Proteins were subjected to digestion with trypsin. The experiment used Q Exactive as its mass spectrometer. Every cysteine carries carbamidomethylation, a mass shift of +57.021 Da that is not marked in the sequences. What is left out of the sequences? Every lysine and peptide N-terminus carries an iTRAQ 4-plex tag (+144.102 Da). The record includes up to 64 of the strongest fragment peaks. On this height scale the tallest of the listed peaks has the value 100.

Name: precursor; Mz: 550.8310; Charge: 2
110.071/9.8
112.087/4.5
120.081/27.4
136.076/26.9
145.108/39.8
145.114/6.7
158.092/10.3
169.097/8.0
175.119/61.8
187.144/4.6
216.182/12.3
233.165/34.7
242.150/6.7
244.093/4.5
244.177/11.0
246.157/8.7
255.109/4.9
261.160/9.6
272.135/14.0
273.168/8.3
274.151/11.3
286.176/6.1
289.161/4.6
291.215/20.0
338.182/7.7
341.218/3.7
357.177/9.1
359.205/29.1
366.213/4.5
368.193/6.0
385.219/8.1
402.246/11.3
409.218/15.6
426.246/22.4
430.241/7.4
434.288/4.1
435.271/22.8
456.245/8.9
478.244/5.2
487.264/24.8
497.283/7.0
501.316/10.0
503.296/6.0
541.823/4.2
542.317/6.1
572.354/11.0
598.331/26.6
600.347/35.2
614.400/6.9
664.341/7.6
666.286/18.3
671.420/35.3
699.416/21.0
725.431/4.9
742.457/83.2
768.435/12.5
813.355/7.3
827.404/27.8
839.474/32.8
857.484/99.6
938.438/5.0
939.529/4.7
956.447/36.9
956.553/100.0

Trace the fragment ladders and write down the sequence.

Precursor neutral mass is 1099.647 Da (m/z 550.8310, charge state 2+).

y series, C-terminal residue first, counted from water plus a proton (19.018):
y1 175.119: +156.101 = R
y2 289.161: +114.042 = N
y3 402.246: +113.085 = L/I
y4 501.316: +99.070 = V
y5 614.400: +113.084 = L/I
y6 671.420: +57.020 = G
y7 742.457: +71.037 = A
y8 857.484: +115.027 = D
Subtract the last y ion from the whole peptide (MH+): 243.17 = V with the terminal +144.10

The b series is read from the N-terminus and starts from a proton (1.007):
b1 244.177: +243.170 = V with the terminal +144.10
b2 359.205: +115.028 = D
b3 430.241: +71.036 = A
b4 487.264: +57.023 = G
b5 600.347: +113.083 = L/I
b6 699.416: +99.069 = V
What is left from the last b ion to MH+ less water: 383.23 = a gap of unknown composition

The peptide comes out as VDAGLVLNR, calculated mass 1099.647 Da. The steps do not tell L from I, so the letters chosen there are not shown by the ladders.

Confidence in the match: secure, 99%
Interpreted peaks: y8 at 857.484, y7 at 742.457, y1 at 175.119, whole tag at 145.108, y6 at 671.420, b5 at 600.347, y8-18 at 839.474, b2 at 359.205, b4 at 487.264, b6 at 699.416, y2-17 at 272.135, a1 at 216.182, y3 at 402.246, b1 at 244.177, a5 at 572.354, y1-17 at 158.092, y4 at 501.316, internal-DAGL at 357.177, y3-17 at 385.219, b3 at 430.241, y5 at 614.400, internal-AGL at 242.150, parent-17^2 at 542.317, y7-17 at 725.431, y2 at 289.161, Imm-R-17 at 112.087, internal-DAG at 244.093, parent-18^2 at 541.823, internal-AGLV at 341.218